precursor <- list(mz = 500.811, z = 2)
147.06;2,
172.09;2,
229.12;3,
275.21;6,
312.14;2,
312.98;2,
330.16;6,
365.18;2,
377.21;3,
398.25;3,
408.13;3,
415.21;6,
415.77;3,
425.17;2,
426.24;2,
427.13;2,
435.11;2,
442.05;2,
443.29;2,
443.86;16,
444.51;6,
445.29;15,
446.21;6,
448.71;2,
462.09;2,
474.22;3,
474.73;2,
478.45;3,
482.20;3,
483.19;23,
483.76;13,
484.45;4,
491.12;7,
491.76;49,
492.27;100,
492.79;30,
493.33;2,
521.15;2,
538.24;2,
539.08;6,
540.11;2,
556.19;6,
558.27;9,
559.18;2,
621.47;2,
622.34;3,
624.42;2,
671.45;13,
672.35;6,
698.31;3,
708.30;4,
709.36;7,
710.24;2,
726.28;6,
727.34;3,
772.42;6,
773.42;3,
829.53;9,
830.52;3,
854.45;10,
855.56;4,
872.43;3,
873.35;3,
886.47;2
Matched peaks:
mz,ion
147.06,y1 +K
275.21,y2 +K
445.29,y4 +GL
558.27,y5 +L
671.45,y6 +L
772.42,y7 +T
829.53,y8 +G
443.86,y9^2+ +G
172.09,b2 +NG
229.12,b3 +G
330.16,b4 +T
443.29,b5 +L
556.19,b6 +L
726.28,b8 +GL
854.45,b9 +K
312.14,b4-18
425.17,b5-18
538.24,b6-18
708.30,b8-18
709.36,b8-17
492.27,precursor-18^2+
446.21,y4 isotope
559.18,y5 isotope
672.35,y6 isotope
710.24,b8-17 isotope
727.34,b8 isotope
773.42,y7 isotope
830.52,y8 isotope
855.56,b9 isotope
Call: NGGTLLGLKK, 99%
Chemical formula: C44H81N13O13
Monoisotopic mass: 999.6077 Da
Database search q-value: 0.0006
Protein match: Alpha-2-macroglobulin (A2M, P01023)
Protein's organism: Homo sapiens
Measured neutral mass: 999.607 Da
Termini: one end was not made by the enzyme
Order not fixed by the main ion series: G7-L8

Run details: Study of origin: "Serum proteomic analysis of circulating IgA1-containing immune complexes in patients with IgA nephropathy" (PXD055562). Sample species: Homo sapiens. Sample details: material: blood serum; extract: polymeric IgA1 fraction. Protein digestion was performed with trypsin. Data were collected on LTQ Orbitrap Velos. Fragment m/z values are accurate only to about 0.5.